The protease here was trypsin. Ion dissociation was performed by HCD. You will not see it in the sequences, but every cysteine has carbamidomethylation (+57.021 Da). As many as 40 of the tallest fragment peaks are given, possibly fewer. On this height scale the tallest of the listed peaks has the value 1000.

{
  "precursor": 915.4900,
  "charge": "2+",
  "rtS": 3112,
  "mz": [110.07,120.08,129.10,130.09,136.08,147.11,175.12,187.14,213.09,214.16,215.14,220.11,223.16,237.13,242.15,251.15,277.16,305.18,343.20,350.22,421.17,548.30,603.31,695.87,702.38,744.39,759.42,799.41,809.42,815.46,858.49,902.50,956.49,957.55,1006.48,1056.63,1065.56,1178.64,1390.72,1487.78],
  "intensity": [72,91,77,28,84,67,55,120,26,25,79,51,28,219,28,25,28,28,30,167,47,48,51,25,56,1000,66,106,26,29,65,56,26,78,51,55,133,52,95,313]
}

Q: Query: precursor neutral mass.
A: The calculation (m/z − 1.00728) × 2 returns 1828.965 Da.

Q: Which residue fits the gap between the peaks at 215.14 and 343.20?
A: The match is glutamine (Q): gap 128.06, residue mass 128.06.

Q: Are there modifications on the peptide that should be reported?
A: No modification to report.

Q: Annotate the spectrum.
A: 136.08 [imm Y]; 175.12 [y1+]; 187.14 [a2+]; 213.09 [internal PD]; 214.16 [internal LQ-CO]; 215.14 [b2+]; 242.15 [internal LQ]; 277.16 [internal IY]; 343.20 [b3+]; 603.31 [y5+]; 695.87 [y12++]; 702.38 [y6+]; 744.39 [y13++]; 799.41 [y14-H2O++]; 815.46 [y7+]; 902.50 [y8+]; 1065.56 [y9+]; 1178.64 [y10+]; 1390.72 [y12+]; 1487.78 [y13+]

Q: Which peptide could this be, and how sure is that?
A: {"TLQPPDIYSIVIEGER": "99%"}

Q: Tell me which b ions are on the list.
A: b2 and b3.

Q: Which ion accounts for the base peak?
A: The signal at m/z 744.39 corresponds to y13++, namely the last 13 residues (PPDIYSIVIEGER), charge 2+.